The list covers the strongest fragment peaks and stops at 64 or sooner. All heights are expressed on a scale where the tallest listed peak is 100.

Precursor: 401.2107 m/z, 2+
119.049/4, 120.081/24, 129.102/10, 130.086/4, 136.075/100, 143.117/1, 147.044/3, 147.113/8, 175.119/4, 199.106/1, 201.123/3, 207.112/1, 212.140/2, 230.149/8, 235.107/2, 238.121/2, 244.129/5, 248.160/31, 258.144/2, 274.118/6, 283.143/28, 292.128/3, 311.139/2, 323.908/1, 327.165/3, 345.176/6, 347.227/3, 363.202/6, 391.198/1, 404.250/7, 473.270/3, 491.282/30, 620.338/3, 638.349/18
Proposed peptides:
  YFSGVTK, 0.99
Modified residues: none
Molecular formula: C38H56N8O11
Explained intensity: 92%
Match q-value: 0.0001
Stretches of unproven order: none
Annotation:
* 147.113 = y(1)
* 248.160 = y(2)
* 347.227 = y(3)
* 404.250 = y(4)
* 491.282 = y(5)
* 638.349 = y(6)
* 311.139 = b(2)
* 129.102 = y(1)-H2O
* 130.086 = y(1)-NH3
* 230.149 = y(2)-H2O
* 473.270 = y(5)-H2O
* 620.338 = y(6)-H2O
* 283.143 = a(2)
* 201.123 = internal VT
* 207.112 = internal FS-CO
* 235.107 = internal FS
* 244.129 = internal SGV
* 258.144 = internal GVT
* 274.118 = internal FSG-H2O
* 292.128 = internal FSG
* 345.176 = internal SGVT
* 391.198 = internal FSGV
* 120.081 = immonium F
* 136.075 = immonium Y

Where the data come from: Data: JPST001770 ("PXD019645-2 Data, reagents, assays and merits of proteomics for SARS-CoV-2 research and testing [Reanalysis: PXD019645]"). The protease used was trypsin. The spectra were recorded on Orbitrap Fusion Lumos.